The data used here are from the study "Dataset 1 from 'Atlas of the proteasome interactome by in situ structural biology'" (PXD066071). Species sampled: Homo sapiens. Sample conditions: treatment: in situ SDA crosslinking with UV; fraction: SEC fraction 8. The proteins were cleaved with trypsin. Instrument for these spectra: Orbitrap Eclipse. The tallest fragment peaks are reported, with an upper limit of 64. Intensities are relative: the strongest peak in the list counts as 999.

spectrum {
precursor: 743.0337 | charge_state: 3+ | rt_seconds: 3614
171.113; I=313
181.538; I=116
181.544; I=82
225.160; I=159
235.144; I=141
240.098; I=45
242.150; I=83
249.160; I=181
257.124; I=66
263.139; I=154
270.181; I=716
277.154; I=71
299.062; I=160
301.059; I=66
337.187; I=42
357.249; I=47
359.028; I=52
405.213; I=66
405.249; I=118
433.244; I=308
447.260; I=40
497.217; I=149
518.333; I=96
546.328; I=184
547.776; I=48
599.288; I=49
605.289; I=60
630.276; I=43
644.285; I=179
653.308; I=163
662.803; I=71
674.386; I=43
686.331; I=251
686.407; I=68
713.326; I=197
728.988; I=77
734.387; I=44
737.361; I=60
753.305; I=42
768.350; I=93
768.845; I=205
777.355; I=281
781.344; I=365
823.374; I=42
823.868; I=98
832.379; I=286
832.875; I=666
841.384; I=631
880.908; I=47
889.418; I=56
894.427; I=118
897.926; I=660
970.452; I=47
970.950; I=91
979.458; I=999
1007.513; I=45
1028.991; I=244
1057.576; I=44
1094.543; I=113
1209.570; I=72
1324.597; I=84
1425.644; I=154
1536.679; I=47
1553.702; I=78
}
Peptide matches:
- GLVYIQQTDDSLIHFC[+57.0215]W[+3.9949]K [0.90]
Modifications: carbamidomethylation on C16 and oxidation to kynurenine on W17
Elemental formula: C101H151N25O30S
Theoretical neutral mass: 2226.0779 Da
Error: +0.6 ppm
Intensity explained: 87%
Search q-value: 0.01
From protein: Proteasomal ubiquitin receptor ADRM1 (ADRM1, Q16186)
Protein positions: 45-62
Order not shown by the fragments: G1-L2, W17-K18
Ions assigned: y15^2 at 979.458, b3 at 270.181, y13-17^2 at 832.875, y14^2 at 897.926, y13^2 at 841.384, y5 at 781.344, b2 at 171.113, b4 at 433.244, y13-18^2 at 832.379, y12^2 at 777.355, y16^3 at 686.331, y16^2 at 1028.991, y12-17^2 at 768.845, y11^2 at 713.326, b5 at 546.328, internal YI-28 at 249.160, y4 at 644.285, y15^3 at 653.308, internal VY at 263.139, y11 at 1425.644, y3 at 497.217, internal VY-28 at 235.144, a4 at 405.249, y6 at 894.427, y8 at 1094.543, a5 at 518.333, y12-18^2 at 768.350, y15-17^2 at 970.950, y10 at 1324.597, internal IQ at 242.150, y12 at 1553.702, y9 at 1209.570, internal YI at 277.154, y10^2 at 662.803, internal QQ at 257.124, internal YIQ at 405.213, p-17^3 at 737.361, y9^2 at 605.289, y14-17^2 at 889.418, y8^2 at 547.776, y15-18^2 at 970.452, y12-17 at 1536.679, y7 at 1007.513, b6 at 674.386, y2 at 337.187